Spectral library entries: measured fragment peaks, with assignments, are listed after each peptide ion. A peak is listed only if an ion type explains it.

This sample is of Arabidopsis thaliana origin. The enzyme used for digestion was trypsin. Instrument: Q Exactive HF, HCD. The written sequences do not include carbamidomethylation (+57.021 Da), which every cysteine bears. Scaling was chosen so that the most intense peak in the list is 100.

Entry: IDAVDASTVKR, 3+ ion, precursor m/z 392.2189
175.119=49 [y1] 201.124=18 [a2] 229.119=21 [b2] 286.141=12 [internal DAV]
303.214=5 [y2] 331.205=13 [y6^2] 388.718=6 [y7^2] 402.286=6 [y3]
503.334=11 [y4] 590.359=39 [y5] 661.398=51 [y6] 776.426=100 [y7]
875.500=11 [y8]
Estimated probability: 99%

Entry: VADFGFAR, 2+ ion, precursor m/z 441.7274
120.081=98 [F immonium] 143.118=76 [a2] 171.113=42 [b2] 175.119=69 [y1]
229.128=11 [y2-NH3] 286.141=13 [b3] 450.249=42 [y4] 597.315=100 [y5]
712.340=78 [y6] 783.381=39 [y7]
Estimated probability: 95%

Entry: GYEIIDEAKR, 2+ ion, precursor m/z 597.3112
136.076=79 [Y immonium] 158.093=16 [y1-NH3] 175.119=73 [y1] 193.097=100 [a2]
221.092=56 [b2] 350.135=21 [b3] 374.251=7 [y3] 478.267=5 [y8-H2O^2]
503.294=29 [y4] 618.319=41 [y5] 731.403=56 [y6] 844.488=33 [y7]
973.526=18 [y8]
Estimated probability: 99%

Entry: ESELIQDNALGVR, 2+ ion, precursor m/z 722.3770
175.119=50 [y1] 199.073=17 [b2-H2O] 243.134=24 [internal EL] 328.114=27 [b3-H2O]
331.212=16 [y3] 346.126=48 [b3] 629.368=39 [y6] 744.407=48 [y7]
872.462=100 [y8] 985.549=55 [y9]
Estimated probability: 99%